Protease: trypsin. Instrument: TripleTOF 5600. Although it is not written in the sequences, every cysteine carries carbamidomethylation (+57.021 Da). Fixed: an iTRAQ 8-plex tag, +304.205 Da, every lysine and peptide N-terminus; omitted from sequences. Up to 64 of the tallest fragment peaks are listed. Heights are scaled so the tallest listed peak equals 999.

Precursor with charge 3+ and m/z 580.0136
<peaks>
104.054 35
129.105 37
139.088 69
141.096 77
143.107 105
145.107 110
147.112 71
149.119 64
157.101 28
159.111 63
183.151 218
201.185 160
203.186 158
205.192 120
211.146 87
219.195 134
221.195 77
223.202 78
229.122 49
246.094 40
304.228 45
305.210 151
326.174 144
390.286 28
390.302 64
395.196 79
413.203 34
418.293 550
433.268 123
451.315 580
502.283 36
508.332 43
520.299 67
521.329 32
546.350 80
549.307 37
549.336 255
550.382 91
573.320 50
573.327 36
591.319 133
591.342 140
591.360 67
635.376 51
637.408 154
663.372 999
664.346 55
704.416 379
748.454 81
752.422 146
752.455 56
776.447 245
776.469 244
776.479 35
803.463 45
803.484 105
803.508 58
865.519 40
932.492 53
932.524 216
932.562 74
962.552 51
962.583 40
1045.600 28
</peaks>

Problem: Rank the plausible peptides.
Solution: LMNLPLDSVK
Estimated probability: 0.99
Competing matches: none in contention

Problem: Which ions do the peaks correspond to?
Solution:
imm(M)	104.054
cleaved tag	305.210
a1	390.302
int PLDS	413.203
b1	418.293
y5(2+)	433.268
y1	451.315
a2	521.329
b2	549.336
y2	550.382
a3	635.376
y3	637.408
b3	663.372
y4	752.455
b4	776.469
y5	865.519
y6	962.583

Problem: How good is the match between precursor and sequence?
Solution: The calculated value is m/z 580.0179, and the resulting error is -7.5 ppm.

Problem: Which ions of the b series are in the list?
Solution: b1, b2, b3 and b4.